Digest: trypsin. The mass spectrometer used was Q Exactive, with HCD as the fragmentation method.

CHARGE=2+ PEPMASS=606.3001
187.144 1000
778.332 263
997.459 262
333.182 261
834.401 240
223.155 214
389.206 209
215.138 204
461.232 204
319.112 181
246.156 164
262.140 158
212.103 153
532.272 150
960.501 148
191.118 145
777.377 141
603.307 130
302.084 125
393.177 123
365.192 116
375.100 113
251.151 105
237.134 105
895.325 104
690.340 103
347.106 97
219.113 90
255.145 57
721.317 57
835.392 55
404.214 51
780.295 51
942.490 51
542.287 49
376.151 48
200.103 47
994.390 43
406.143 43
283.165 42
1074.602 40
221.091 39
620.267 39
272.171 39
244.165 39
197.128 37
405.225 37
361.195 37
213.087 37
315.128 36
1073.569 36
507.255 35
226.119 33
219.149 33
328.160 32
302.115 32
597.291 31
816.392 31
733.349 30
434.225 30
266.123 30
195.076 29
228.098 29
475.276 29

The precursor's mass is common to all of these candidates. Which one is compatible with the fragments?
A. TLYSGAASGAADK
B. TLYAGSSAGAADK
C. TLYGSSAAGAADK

TLYGSSAAGAADK, candidate C.

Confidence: 99%
Marked peaks: 187.144: a2; 197.128: b2-H2O; 200.103: AAG internal; 215.138: b2; 221.091: YG internal; 262.140: y2; 315.128: GAAD internal; 333.182: y3; 404.214: y4; 461.232: y5; 532.272: y6; 597.291: p-H2O²⁺; 603.307: y7; 690.340: y8; 733.349: b8-H2O; 777.377: y9; 816.392: y10-H2O; 834.401: y10; 997.459: y11